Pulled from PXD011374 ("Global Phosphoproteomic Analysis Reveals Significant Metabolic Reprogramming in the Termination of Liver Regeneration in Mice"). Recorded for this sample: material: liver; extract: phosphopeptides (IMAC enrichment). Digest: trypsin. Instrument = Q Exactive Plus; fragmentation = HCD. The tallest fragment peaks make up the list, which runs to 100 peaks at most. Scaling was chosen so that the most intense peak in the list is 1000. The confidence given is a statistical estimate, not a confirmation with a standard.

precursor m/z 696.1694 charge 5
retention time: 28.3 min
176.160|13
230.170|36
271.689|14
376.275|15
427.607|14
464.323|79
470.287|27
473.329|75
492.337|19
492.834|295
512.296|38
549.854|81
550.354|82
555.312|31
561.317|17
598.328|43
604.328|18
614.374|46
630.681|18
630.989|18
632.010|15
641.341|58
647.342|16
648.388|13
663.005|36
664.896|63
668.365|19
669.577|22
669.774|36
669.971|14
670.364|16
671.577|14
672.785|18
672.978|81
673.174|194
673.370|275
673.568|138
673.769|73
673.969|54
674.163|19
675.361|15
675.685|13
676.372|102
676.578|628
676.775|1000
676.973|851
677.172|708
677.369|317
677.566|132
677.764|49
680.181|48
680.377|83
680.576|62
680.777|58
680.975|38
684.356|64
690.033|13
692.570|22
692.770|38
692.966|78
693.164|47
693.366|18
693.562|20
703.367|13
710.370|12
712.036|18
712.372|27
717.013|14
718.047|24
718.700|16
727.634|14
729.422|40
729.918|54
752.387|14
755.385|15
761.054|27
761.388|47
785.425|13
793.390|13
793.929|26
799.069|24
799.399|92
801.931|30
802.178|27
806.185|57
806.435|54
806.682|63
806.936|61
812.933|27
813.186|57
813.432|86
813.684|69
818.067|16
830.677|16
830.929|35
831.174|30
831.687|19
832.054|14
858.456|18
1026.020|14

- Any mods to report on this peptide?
  Yes, it has a TMT 6/10/11-plex tag on the N-terminus, a TMT 6/10/11-plex tag on K5, phosphorylation on S10, a TMT 6/10/11-plex tag on K20 and a TMT 6/10/11-plex tag on K22.

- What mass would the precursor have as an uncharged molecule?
  3475.811 Da, from (m/z − 1.00728) × 5.

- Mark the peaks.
  376.275	y(1)+
473.329	y(2)+
464.323	y(4)++
492.834	y(5)++
549.854	y(6)++
614.374	y(7)++
664.896	y(8)++
729.422	y(9)++
858.456	y(11)++
271.689	b(2)++
470.287	b(8)+++
630.989	b(12)+++
717.013	b(14)+++
785.425	y(10)-NH3++
1026.020	b(14)-H3PO4++
676.578	precursor-H3PO4^5
692.570	precursor-H2O^5
692.770	precursor-NH3^5
230.170	cleaved tag
550.354	y(6)++ isotope
676.775	precursor-H3PO4^5 isotope
676.973	precursor-H3PO4^5 2nd isotope
677.172	precursor-H3PO4^5 3rd isotope
692.966	precursor-NH3^5 isotope
693.164	precursor-NH3^5 2nd isotope
693.366	precursor-NH3^5 3rd isotope
729.918	y(9)++ isotope

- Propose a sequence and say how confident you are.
  (tmt)-RRPPK(tmt)GEEGS(ph)EEEETENGPK(tmt)PK(tmt) (good); or (tmt)-RRPPK(tmt)GEEGSEEEET(ph)ENGPK(tmt)PK(tmt) (speculative)

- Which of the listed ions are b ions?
  b2, b8, b12 and b14.